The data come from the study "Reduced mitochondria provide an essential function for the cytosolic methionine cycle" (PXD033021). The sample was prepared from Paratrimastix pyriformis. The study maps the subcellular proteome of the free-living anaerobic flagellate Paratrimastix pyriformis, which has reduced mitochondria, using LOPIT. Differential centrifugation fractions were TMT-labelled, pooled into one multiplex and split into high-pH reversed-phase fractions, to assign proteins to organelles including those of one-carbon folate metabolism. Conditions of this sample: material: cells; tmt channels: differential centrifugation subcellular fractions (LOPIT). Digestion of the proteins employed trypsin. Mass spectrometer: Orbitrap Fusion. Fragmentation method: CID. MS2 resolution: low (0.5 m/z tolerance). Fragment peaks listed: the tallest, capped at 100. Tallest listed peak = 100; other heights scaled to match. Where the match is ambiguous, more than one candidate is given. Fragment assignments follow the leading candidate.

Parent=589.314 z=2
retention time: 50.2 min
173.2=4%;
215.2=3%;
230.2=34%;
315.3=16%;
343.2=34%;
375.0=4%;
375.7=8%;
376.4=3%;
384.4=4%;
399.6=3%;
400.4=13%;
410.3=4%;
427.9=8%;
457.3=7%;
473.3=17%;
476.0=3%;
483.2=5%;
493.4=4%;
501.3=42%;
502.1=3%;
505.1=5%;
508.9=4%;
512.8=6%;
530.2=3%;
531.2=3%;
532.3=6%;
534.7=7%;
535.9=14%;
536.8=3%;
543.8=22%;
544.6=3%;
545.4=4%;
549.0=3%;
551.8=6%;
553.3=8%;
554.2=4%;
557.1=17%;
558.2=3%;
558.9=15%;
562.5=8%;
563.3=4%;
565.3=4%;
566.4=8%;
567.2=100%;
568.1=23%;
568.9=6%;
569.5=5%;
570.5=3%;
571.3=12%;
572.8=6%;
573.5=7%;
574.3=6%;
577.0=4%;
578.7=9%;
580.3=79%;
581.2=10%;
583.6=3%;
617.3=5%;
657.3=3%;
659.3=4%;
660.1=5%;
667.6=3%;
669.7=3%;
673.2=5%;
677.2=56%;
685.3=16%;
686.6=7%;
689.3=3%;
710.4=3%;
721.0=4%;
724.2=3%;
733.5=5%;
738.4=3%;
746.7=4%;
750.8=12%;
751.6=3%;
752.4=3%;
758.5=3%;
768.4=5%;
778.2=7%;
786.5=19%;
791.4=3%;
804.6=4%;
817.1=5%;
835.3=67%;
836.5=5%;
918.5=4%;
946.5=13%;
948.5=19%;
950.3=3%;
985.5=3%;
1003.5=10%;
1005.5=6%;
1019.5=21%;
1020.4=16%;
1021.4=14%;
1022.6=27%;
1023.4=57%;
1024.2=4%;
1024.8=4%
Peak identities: a1 315.3, b1 343.2, b2 400.4, a3 473.3, b3-H2O 483.2, b3 501.3, b3 M+1 502.1, y6-H2O 659.3, y6 677.2, b5 685.3, b6-H2O 768.4, b6 786.5, y8 835.3, b7 946.5, b8-H2O 985.5, b8 1003.5
Peptide: (tmt)-LGTPSTC(cam)GR - near certain, 99%
Share of listed intensity explained: 29%
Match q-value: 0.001
Protein: 60S ribosomal protein L8-3 (PAPYR_2809, A0ABQ8UP62)
Specificity: one end was not made by the enzyme
Order not shown by the fragments: P4-S5